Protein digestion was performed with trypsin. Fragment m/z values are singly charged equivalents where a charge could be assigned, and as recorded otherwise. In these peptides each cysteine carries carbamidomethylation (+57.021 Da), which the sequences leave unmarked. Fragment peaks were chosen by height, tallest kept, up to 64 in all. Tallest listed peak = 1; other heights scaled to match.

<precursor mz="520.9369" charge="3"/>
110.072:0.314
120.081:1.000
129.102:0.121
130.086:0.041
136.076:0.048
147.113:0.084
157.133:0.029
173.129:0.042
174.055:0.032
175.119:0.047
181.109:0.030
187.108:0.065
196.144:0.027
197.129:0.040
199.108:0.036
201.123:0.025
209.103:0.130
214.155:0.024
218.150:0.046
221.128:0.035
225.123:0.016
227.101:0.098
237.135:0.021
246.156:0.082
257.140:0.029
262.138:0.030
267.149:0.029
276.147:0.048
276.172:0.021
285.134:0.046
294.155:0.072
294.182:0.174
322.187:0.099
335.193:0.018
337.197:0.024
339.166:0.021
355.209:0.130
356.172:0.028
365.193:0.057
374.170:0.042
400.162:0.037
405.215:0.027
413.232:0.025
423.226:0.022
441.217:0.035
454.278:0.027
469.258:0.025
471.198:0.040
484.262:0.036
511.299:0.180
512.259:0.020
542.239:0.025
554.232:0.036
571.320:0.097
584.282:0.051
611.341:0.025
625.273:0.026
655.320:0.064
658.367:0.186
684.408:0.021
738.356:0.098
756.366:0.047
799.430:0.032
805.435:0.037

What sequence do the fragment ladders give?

For the precursor at m/z 520.9369 in charge state 3+, the neutral mass is 1559.789 Da.

y ions read from the C-terminal end; the starting point is water plus a proton (19.018):
y1 147.113: +128.095 = K
y2 218.150: +71.037 = A
y3 355.209: +137.059 = H
y4 454.278: +99.069 = V
y5 511.299: +57.021 = G
y6 658.367: +147.068 = F
y7 805.435: +147.068 = F
From the final y ion to the whole peptide (MH+): 755.36 = unidentified residues

From a start of one proton (1.007), the b ions read from the N-terminal end:
b? 322.187: +321.180 = unidentified residues
b? 469.258: +147.071 = F
b? 584.282: +115.024 = D
b? 655.320: +71.038 = A
b? 756.366: +101.046 = T

Reading, N- to C-terminus: [gap 321.180]FDATFFGVHAK (unresolved stretches are given as masses).

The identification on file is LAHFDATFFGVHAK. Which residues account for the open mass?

LAH accounts for the 321.180 gap (calc. 321.180).
Total: 1559.788 Da calculated, 1559.789 Da from the precursor.

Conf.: very high, 99%
Annotated peaks:
m/z 120.081: F immonium
m/z 110.072: H immonium
m/z 658.367: y6
m/z 511.299: y5
m/z 209.103: internal AH
m/z 355.209: y3
m/z 129.102: y1-H2O
m/z 322.187: b3
m/z 738.356: b7-H2O
m/z 147.113: y1
m/z 294.155: internal GVH
m/z 655.320: b6
m/z 365.193: internal GVHA
m/z 584.282: b5
m/z 756.366: b7
m/z 285.134: internal HF
m/z 218.150: y2
m/z 130.086: y1-NH3
m/z 471.198: internal AHFD
m/z 400.162: internal HFD
m/z 805.435: y7
m/z 181.109: internal AH-CO
m/z 157.133: a2
m/z 257.140: internal HF-CO
m/z 356.172: internal AHF
m/z 454.278: y4
m/z 201.123: y2-NH3
m/z 469.258: b4
m/z 337.197: y3-H2O
m/z 237.135: internal VH